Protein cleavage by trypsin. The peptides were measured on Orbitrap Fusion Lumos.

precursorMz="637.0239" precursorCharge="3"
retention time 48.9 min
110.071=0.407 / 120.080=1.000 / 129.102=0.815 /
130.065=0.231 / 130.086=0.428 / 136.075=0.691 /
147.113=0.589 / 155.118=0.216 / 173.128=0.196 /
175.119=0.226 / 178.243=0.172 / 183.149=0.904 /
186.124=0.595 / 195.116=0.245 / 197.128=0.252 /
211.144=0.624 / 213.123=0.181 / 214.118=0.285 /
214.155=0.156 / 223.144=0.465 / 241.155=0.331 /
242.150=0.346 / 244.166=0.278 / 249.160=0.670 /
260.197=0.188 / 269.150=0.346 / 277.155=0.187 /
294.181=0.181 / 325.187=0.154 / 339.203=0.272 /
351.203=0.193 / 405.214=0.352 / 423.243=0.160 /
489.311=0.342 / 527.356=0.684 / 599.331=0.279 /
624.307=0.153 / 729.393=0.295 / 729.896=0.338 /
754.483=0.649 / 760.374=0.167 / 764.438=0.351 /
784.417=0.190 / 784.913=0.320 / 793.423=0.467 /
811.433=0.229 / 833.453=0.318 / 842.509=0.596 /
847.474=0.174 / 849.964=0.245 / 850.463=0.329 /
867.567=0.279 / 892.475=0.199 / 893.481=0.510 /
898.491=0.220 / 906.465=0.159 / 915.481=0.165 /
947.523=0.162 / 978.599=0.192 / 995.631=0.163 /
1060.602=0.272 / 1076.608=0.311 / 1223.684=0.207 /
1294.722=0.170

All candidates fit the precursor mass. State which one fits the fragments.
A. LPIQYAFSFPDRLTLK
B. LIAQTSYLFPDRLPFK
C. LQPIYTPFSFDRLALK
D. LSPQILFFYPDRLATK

A, sequence LPIQYAFSFPDRLTLK. In terms of matched b and y ions, the counts are 12 for A, 3 for B, 7 for C and 2 for D.

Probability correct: 99%
Assigned peaks:
120.080	imm. F
183.149	a_2
129.102	y_1-H2O
136.075	imm. Y
211.144	b_2
842.509	y_7
147.113	y_1
793.423	y_13++
130.086	y_1-NH3
405.214	int(IQY)
729.896	y_12++ isotope
850.463	y_14++ isotope
784.913	y_13-NH3++
833.453	b_7
1076.608	y_9
729.393	y_12++
599.331	y_15+++
339.203	int(PIQ)
849.964	y_14++
898.491	y_15++
1223.684	y_10
784.417	y_13-H2O++
260.197	y_2
1294.722	y_11